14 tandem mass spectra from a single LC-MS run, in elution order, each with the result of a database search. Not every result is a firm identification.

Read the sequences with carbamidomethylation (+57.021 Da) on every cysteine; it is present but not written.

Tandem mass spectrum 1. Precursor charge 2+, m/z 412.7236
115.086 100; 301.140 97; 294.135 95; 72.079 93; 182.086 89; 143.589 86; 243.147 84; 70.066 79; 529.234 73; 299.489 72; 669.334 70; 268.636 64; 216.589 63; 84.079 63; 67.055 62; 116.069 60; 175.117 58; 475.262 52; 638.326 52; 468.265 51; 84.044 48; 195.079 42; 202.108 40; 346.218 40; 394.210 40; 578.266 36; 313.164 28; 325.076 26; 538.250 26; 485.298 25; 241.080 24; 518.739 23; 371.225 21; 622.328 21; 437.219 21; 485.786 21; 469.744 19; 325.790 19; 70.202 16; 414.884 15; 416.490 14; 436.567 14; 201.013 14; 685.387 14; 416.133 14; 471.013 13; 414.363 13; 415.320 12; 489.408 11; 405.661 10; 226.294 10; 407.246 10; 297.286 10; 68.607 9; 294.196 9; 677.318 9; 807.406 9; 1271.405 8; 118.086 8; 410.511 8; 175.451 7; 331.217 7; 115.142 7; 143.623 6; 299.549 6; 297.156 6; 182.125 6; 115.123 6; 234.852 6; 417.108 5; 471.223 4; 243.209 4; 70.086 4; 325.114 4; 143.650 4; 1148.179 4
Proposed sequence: no peptide assigned
Observed mass: 823.433 Da

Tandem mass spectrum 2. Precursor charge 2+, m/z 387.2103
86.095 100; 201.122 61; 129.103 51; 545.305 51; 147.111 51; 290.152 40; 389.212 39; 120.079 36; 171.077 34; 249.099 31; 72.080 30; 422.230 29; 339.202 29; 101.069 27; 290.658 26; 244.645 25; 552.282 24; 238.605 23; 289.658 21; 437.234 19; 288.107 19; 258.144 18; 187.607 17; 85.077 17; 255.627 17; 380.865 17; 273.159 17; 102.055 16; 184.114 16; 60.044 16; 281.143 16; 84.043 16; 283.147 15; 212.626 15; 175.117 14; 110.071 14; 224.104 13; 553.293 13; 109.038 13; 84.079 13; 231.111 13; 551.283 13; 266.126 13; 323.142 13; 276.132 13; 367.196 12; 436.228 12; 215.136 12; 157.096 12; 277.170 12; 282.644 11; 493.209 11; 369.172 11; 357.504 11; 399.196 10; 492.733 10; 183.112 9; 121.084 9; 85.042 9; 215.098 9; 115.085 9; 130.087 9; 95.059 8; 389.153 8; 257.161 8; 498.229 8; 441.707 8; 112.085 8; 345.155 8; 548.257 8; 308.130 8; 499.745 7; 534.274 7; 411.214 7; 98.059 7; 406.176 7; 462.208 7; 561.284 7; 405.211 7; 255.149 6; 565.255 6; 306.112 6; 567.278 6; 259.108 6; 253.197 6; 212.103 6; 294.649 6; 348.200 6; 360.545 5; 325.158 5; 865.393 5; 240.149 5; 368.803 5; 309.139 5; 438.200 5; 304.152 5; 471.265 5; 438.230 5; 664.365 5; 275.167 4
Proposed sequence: EVGVVDR
Reliability: 50%
Competing matches: none close
Observed mass: 772.406 Da
Fragment ions:
y1	175.117
y3	389.212
y4^2	244.645
y5	545.305
y5^2	273.159
y4-NH3	471.265
b4-H2O	367.196
a1	102.055
a2	201.122
a3	258.144
V immonium	72.080
E-H2O immonium	84.043
R-NH3 immonium	112.085

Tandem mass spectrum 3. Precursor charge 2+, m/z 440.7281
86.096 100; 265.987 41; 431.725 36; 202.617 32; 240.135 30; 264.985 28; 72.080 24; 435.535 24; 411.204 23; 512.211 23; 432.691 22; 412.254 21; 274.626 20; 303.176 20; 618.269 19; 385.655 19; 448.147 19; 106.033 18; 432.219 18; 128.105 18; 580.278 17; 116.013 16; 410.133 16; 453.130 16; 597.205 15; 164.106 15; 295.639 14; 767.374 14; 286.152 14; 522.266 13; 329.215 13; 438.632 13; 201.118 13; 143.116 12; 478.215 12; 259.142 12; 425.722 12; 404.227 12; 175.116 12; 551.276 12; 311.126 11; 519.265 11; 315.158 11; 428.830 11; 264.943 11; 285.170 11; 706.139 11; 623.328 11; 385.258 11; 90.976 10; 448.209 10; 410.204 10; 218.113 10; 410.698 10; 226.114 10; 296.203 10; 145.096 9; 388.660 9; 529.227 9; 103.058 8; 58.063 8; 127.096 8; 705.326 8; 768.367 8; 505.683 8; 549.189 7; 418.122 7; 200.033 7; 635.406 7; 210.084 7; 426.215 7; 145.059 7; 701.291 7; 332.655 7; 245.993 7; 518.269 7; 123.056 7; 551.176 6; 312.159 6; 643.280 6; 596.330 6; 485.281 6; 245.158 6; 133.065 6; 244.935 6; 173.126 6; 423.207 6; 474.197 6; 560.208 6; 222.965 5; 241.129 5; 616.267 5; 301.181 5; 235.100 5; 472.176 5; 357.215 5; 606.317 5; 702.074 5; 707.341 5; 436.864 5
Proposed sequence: not identified
Observed mass: 879.442 Da

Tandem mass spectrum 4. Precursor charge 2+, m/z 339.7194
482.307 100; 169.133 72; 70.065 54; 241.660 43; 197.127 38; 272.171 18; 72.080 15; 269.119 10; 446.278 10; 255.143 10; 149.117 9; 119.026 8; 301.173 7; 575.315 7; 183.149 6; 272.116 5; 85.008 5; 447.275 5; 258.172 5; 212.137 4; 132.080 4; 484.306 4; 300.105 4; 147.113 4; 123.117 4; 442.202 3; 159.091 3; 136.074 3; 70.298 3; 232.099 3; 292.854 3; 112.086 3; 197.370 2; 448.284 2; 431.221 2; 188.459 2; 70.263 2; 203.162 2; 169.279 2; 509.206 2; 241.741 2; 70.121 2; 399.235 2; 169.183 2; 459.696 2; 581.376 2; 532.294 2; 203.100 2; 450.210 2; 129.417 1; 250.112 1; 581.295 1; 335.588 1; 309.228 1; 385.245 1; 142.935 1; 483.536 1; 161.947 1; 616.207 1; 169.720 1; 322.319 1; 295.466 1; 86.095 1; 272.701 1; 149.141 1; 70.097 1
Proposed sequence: no peptide assigned
Observed mass: 677.424 Da

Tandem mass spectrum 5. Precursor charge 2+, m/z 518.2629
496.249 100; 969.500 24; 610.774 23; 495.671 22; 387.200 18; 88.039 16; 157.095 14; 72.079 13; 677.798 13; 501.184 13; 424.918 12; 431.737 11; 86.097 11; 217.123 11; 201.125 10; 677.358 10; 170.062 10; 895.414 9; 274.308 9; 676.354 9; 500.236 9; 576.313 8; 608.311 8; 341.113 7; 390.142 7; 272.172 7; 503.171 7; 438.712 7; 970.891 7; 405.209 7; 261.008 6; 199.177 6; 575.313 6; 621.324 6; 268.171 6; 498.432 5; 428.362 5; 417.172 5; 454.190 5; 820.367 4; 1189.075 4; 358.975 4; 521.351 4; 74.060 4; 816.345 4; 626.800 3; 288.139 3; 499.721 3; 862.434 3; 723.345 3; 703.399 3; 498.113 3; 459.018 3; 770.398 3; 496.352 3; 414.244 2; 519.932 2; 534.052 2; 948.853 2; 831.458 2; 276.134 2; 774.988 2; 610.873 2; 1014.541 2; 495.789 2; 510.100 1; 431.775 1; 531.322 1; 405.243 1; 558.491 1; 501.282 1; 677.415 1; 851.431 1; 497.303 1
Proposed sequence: unidentified
Observed mass: 1034.511 Da

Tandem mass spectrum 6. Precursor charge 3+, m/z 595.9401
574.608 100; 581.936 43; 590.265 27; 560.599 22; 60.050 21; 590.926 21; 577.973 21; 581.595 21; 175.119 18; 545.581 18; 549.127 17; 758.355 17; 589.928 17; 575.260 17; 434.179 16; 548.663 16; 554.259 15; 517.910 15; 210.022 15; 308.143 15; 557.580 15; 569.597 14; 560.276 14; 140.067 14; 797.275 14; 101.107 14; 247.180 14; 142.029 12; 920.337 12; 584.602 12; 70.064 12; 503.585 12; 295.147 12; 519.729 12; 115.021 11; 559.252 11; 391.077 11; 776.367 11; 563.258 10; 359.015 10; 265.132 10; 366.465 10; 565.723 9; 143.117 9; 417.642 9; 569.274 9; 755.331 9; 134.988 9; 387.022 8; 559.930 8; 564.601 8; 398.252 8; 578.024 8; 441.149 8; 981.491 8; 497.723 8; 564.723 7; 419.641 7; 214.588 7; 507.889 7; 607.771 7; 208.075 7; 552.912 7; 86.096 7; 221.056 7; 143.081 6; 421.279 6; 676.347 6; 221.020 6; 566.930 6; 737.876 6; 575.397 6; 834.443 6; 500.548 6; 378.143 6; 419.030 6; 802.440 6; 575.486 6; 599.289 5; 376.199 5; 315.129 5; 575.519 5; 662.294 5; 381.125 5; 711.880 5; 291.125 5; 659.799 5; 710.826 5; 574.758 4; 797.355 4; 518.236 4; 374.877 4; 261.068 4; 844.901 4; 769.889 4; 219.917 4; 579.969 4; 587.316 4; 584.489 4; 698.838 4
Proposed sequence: none found
Observed mass: 1784.798 Da

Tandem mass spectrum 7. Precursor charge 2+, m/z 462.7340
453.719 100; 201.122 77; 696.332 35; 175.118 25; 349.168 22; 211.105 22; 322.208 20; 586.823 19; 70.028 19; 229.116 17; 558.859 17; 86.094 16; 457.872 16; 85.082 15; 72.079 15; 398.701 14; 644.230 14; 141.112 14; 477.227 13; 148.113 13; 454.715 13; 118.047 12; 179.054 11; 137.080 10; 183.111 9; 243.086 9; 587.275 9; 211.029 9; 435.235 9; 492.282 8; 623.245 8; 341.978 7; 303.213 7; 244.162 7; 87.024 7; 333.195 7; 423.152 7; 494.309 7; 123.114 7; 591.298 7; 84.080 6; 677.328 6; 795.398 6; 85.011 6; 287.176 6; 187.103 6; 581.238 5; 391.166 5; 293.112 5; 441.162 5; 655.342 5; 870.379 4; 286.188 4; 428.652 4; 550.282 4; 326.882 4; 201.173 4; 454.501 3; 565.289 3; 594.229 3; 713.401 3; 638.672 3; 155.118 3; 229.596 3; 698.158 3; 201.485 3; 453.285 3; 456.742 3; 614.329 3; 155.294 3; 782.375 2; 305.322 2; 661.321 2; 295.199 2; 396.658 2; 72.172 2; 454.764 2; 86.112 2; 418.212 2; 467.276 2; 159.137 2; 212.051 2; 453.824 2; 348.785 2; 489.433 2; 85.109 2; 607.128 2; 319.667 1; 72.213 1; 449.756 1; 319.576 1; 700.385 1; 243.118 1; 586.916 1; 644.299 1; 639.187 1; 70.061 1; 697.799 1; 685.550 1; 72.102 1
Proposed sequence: none found
Observed mass: 923.453 Da

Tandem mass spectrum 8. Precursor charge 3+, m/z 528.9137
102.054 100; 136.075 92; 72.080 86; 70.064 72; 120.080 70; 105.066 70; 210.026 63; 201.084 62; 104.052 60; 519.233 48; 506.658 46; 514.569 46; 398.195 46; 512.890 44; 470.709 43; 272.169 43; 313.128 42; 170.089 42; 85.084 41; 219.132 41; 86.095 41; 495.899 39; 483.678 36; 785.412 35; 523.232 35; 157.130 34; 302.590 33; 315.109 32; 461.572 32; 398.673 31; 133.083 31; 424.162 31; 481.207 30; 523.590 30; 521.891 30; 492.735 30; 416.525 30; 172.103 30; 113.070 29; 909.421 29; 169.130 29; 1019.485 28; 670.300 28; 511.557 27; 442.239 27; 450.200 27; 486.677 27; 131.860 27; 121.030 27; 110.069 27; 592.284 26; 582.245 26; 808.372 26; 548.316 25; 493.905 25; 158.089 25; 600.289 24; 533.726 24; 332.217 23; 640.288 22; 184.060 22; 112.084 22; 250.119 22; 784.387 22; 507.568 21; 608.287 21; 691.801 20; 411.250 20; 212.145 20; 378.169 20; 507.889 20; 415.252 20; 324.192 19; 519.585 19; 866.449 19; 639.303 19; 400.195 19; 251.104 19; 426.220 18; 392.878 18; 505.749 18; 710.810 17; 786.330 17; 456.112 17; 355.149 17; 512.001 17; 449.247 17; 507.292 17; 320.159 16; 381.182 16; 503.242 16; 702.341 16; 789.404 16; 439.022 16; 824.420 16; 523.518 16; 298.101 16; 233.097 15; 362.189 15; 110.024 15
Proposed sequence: unidentified
Observed mass: 1583.719 Da

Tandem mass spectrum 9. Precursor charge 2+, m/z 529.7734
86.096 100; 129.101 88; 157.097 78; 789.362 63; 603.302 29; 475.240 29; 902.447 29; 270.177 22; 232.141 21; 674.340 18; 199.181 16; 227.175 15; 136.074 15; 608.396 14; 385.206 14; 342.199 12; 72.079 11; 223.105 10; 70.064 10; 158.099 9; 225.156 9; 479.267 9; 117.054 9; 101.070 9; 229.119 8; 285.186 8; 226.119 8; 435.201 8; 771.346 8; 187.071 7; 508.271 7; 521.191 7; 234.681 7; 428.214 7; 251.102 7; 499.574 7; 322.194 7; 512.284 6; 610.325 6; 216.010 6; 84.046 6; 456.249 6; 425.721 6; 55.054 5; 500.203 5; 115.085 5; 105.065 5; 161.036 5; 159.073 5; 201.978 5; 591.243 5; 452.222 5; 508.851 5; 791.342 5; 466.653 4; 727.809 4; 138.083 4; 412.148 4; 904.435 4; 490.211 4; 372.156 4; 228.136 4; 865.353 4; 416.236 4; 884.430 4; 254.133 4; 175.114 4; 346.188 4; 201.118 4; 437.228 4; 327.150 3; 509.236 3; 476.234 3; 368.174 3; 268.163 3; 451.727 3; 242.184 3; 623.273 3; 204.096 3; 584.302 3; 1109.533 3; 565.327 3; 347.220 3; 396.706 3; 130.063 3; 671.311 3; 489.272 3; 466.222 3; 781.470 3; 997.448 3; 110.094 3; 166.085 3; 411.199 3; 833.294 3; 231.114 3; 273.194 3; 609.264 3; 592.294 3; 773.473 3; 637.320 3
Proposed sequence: none found
Observed mass: 1057.532 Da

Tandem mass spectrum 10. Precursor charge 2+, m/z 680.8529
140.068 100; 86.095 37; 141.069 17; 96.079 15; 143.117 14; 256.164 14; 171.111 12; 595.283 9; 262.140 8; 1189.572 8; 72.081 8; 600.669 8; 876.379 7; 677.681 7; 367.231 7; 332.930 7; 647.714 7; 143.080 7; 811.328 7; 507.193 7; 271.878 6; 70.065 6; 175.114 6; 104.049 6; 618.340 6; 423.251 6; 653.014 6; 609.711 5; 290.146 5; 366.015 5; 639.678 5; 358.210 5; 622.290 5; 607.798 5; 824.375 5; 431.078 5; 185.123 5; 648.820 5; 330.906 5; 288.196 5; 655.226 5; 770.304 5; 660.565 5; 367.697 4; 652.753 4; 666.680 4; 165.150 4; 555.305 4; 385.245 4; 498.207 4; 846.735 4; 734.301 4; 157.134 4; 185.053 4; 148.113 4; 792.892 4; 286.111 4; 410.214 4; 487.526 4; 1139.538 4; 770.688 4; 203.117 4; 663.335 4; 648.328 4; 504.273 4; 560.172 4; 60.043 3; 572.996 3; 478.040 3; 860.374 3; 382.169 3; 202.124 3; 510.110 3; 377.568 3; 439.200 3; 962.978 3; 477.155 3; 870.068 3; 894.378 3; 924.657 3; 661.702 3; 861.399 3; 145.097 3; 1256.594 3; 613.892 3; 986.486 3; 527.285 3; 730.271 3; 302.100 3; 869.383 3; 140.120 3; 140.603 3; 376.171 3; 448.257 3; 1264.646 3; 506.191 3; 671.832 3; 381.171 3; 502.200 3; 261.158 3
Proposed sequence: none found
Observed mass: 1359.691 Da

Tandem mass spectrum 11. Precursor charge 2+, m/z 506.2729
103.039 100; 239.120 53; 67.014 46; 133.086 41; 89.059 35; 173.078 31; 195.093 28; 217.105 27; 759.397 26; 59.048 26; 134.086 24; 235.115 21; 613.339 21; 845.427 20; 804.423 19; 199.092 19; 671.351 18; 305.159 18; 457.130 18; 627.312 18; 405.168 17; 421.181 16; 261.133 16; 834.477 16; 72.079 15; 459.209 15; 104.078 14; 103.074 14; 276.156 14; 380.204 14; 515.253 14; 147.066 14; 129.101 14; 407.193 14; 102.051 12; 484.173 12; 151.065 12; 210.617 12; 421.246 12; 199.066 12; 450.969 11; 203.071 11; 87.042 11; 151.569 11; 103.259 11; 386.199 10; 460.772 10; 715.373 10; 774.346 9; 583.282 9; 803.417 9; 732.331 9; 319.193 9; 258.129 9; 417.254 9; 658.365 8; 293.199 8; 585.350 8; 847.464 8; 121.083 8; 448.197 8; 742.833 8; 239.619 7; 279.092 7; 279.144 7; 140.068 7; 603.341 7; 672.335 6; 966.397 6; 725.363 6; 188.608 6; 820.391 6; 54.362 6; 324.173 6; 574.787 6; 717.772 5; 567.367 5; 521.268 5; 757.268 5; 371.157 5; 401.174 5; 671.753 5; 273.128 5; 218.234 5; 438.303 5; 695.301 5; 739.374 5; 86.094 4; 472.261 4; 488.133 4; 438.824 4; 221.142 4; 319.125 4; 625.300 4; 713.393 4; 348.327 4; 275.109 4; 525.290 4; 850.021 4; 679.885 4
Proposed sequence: unassigned
Observed mass: 1010.531 Da

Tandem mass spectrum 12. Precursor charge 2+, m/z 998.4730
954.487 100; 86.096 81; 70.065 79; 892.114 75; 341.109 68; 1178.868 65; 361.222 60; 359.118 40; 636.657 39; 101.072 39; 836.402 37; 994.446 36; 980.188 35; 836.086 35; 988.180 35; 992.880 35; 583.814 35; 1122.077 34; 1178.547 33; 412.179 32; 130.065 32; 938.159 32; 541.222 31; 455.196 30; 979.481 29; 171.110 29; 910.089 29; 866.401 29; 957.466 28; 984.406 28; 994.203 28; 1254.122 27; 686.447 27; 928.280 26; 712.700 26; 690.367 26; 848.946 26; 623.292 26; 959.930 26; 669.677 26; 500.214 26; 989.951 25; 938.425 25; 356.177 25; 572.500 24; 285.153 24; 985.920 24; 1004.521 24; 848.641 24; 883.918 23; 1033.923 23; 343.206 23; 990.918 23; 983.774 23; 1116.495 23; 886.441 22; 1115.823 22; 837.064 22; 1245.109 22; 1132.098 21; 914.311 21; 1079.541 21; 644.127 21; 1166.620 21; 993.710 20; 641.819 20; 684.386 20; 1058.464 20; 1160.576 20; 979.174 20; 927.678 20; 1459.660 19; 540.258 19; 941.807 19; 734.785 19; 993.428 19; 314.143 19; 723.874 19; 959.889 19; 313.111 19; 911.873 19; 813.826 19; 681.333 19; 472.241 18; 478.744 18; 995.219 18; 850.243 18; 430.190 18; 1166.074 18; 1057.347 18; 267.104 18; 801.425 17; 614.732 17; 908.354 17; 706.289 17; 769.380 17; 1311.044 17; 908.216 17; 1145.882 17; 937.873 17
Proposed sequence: no confident match
Observed mass: 1994.931 Da

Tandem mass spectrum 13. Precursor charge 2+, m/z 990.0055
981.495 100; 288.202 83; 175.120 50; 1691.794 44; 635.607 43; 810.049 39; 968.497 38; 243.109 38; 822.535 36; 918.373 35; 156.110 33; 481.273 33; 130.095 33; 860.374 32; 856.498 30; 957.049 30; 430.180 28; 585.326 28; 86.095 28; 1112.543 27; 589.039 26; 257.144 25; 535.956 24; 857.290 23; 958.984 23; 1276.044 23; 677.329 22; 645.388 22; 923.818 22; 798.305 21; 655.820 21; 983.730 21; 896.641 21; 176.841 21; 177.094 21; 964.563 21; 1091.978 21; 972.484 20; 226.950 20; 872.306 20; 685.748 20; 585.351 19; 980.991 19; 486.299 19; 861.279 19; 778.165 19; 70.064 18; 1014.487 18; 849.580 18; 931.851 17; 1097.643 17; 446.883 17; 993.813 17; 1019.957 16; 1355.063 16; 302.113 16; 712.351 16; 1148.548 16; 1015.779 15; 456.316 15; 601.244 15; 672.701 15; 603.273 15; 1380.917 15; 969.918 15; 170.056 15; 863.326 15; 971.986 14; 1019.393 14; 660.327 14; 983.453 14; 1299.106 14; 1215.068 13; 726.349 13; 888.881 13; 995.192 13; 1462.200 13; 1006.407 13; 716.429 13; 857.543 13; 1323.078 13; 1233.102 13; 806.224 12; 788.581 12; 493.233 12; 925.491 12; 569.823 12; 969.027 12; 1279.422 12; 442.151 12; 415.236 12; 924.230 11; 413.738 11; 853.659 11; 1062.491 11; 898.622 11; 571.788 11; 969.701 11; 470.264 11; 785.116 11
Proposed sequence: none found
Observed mass: 1977.996 Da

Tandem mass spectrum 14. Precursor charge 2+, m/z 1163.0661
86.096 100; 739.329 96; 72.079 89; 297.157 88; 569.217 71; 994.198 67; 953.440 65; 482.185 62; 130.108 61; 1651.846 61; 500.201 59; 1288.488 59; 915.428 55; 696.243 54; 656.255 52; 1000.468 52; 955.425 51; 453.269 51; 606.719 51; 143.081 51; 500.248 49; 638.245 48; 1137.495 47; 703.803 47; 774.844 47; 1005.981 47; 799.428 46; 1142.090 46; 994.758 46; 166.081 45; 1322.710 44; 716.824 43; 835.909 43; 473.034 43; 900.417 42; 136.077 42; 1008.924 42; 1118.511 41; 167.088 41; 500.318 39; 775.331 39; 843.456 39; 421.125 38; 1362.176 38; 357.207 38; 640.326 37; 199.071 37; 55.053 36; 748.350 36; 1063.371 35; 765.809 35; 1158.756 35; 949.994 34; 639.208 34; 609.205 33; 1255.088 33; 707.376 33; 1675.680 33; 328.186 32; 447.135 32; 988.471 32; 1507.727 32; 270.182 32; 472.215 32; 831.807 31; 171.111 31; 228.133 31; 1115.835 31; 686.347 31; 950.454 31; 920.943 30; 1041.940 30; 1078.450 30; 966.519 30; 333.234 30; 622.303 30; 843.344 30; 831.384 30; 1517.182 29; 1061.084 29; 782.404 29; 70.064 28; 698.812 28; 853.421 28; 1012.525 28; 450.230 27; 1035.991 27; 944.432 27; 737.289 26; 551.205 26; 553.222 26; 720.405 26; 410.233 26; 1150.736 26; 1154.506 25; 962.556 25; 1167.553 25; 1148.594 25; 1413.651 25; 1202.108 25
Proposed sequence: unidentified
Observed mass: 2324.118 Da

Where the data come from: Sample source (organism): Haloferax mediterranei ATCC 33500. The sample: strain: R-4 (ATCC 33500); material: membrane fraction (detergent micelles); genotype: wild type; treatment: anaerobic with 50 mM nitrate (denitrifying); time: 6 days anaerobic incubation; medium: 20% salt water with 0.5% yeast extract; extract: Triton X-100 solubilised membrane proteins; method: reversed-phase peptide LC, positive ESI QTOF, Auto MS/MS. Cleaved with trypsin. Fragmentation type: CID.